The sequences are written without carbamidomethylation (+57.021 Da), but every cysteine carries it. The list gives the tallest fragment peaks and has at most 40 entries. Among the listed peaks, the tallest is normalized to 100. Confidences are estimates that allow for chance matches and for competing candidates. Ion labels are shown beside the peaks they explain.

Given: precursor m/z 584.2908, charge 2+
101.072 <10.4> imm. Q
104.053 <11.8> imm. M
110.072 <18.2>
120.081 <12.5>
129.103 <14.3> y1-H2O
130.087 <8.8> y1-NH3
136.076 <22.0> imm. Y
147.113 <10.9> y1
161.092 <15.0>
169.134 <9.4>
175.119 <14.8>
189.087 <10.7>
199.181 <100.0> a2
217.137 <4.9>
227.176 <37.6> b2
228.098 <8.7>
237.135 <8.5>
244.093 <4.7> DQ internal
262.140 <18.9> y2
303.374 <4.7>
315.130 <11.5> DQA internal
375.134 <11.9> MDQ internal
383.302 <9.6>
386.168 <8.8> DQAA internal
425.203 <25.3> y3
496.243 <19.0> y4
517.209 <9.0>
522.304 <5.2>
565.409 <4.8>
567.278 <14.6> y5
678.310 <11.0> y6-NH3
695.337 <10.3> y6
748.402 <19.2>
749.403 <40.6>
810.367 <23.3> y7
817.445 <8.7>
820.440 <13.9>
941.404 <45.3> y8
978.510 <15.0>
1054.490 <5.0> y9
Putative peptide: LLMDQAAYDK, 99%
Modifications: none; Intensity explained: 65%; Bond coverage: 9 of 9; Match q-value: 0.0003; Protein: Glycine cleavage system H protein (A0A1I8H0W8); Observed mass: 1166.567 Da

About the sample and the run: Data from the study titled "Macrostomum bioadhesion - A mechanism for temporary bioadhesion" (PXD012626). Taxon: Macrostomum lignano. The sample: strain: DV1; material: tail tissue; extract: deglycosylated. The proteins had been digested by trypsin. Fragmentation: HCD; instrument: Q Exactive.